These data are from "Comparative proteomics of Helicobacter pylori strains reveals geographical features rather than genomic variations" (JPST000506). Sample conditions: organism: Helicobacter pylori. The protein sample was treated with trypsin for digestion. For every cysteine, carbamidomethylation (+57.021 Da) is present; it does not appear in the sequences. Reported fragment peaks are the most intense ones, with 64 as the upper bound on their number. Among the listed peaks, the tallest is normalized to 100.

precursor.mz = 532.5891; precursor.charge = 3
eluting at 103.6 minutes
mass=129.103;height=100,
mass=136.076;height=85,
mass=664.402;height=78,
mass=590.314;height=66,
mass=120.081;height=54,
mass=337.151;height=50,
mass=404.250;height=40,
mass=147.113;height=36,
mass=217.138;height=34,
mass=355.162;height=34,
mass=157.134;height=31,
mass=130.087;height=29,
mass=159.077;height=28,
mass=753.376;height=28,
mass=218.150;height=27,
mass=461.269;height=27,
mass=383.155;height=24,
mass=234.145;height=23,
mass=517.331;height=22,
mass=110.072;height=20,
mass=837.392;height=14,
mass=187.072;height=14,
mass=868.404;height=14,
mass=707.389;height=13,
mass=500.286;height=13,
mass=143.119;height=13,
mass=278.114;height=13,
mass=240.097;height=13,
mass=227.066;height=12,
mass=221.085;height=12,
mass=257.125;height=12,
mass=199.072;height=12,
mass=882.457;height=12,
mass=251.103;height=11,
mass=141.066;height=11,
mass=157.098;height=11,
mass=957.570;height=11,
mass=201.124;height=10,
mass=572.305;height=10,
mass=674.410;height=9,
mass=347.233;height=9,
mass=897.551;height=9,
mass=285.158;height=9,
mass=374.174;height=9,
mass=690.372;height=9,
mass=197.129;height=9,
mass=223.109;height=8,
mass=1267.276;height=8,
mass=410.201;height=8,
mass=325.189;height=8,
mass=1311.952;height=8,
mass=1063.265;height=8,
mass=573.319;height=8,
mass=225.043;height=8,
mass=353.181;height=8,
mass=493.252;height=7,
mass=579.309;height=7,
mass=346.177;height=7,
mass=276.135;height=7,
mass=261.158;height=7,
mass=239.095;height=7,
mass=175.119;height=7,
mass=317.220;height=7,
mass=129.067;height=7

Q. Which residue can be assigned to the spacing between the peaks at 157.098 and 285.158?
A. The difference is 128.060, which corresponds to glutamine (Q), residue mass 128.059.

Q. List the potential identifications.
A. GVQELSDNYENLSK
Match confidence: confident, 98%
Lower-ranked matches: none in contention

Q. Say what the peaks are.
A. 129.103 (a(2)), 136.076 (imm(Y)), 590.314 (y(5)), 147.113 (y(1)), 130.087 (y(1)-17), 753.376 (y(6)), 461.269 (y(4)), 234.145 (y(2)), 157.098 (b(2)), 572.305 (y(5)-18), 347.233 (y(3)), 285.158 (b(3))

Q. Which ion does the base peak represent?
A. m/z 129.103 is labelled a(2), which refers to the first 2 residues (GV), charge 1+, minus CO.